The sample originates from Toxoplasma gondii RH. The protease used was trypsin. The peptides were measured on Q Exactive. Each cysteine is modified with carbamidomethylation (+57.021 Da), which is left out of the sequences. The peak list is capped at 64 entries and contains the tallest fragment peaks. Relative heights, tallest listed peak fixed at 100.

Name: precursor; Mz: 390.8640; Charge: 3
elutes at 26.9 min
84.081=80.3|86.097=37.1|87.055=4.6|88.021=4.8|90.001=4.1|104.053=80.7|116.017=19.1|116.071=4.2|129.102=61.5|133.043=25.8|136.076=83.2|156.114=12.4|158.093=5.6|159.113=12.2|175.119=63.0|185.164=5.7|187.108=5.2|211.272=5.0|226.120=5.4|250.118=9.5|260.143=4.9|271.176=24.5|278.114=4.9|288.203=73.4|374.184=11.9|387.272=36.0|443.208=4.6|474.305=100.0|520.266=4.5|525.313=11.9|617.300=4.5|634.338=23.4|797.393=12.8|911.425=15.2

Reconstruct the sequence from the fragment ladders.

The precursor appears at m/z 390.8640 with charge 3+; its neutral mass is 1169.570 Da.

y series, C-terminal end first, starting from the mass of water plus a proton (19.018):
y1 175.119: +156.101 = R
y2 288.203: +113.084 = L/I
y3 387.272: +99.069 = V
y4 474.305: +87.033 = S
y5 634.338: +160.033 = C(+57.02)
y6 797.393: +163.055 = Y
y7 911.425: +114.032 = N
From the end of the y ladder to the whole peptide (MH+): 259.15 = tentatively K + M, order unknown

Here is the b series, read from the N-terminus and starting from a proton (1.007):
b2 260.143: +259.136 = tentatively K + M, order unknown
b3 374.184: +114.041 = N

Together the steps give [259.136 Da]NYCSVLR, with each open stretch written as its mass. Mass does not tell L from I, so L stands for either.

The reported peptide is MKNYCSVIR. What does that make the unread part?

259.136: MK, 259.135 by calculation
The peptide's calculated mass is 1169.569 Da.

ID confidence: firm
Peak labels: 175.119 (y1) | 288.203 (y2) | 387.272 (y3) | 474.305 (y4) | 634.338 (y5) | 797.393 (y6) | 911.425 (y7) | 520.266 (y8++) | 260.143 (b2) | 374.184 (b3) | 158.093 (y1-NH3) | 271.176 (y2-NH3) | 617.300 (y5-NH3) | 159.113 (int SV-CO) | 187.108 (int SV) | 250.118 (int NY-CO) | 278.114 (int NY) | 84.081 (imm. K-NH3) | 86.097 (imm. L/I) | 87.055 (imm. N) | 104.053 (imm. M) | 133.043 (imm. C(cam)) | 136.076 (imm. Y)